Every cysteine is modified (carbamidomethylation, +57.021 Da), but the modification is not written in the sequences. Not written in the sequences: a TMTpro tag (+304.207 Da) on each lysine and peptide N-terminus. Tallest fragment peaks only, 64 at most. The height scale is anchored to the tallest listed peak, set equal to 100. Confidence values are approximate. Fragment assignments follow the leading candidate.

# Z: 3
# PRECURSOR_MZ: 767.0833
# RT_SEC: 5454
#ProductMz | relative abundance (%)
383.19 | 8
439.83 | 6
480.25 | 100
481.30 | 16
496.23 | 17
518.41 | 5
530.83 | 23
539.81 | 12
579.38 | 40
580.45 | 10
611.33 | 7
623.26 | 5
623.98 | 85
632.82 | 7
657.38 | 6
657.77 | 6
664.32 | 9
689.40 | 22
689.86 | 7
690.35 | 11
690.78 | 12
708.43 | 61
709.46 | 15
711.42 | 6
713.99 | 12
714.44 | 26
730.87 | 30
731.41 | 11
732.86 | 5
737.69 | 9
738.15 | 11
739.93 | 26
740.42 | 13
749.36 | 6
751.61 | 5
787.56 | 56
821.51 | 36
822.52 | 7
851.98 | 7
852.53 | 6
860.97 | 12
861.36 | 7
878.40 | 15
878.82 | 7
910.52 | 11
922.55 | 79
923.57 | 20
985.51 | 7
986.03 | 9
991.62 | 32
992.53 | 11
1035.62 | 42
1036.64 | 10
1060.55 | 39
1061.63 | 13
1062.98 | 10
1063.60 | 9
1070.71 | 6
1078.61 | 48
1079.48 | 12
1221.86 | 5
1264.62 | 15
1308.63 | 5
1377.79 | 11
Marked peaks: y3 +AHR 383.19, y4 +P 480.25, y5 +V 579.38, y6 +E 708.43, y7 +L 821.51, y8 +T 922.55, y9 +L 1035.62, y9 2+ 518.41, y10 2+ +W 611.33, y11 +S 1308.63, y12 2+ +L 711.42, b4 664.32, b6 +VD 878.40, b7 +L 991.62, b8 +S 1078.61, b9 +W 1264.62, b9 2+ 632.82, b10 +L 1377.79, b10 2+ 689.40, b11 2+ +T 739.93, b13 2+ +LE 860.97, b14 2+ +V 910.52, b17 2+ +PAH 1062.98, b8-H2O 1060.55, b9-H2O 2+ 623.98, b11-H2O 2+ 730.87, b12-H2O 2+ 787.56, b13-H2O 2+ 851.98, b16-H2O 2+ 985.51, y4 isotope 481.30, y5 isotope 580.45, y6 isotope 709.46, y7 isotope 822.52, y8 isotope 923.57, b7 isotope 992.53, y9 isotope 1036.64, b8-H2O isotope 1061.63, b8 isotope 1079.48
Best candidate: NTGSVDLSWLTLEVPAHR, 99%
Molecular formula: C96[13C]7H164N26[15N]2O31
Calculated monoisotopic mass: 2298.2293 Da
Precursor mass error: -0.5 ppm
Backbone bonds with an ion: 12 of 17
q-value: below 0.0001
Taxon: Streptomyces formicae
Neutral mass: 2298.228 Da

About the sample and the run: Sampled organism(s): Streptomyces formicae. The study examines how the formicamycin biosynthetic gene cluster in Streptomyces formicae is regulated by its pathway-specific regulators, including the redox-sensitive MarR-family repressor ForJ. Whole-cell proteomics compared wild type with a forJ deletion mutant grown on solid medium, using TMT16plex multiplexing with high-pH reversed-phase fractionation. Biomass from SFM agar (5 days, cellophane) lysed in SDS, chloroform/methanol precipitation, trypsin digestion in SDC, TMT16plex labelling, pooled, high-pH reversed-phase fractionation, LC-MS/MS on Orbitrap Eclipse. The sample: material: whole-cell biomass; medium: SFM agar; time: 5 days growth. Protease: trypsin. Fragment spectra were generated by CID and measured on Orbitrap Eclipse. Fragment tolerance: 0.5 m/z.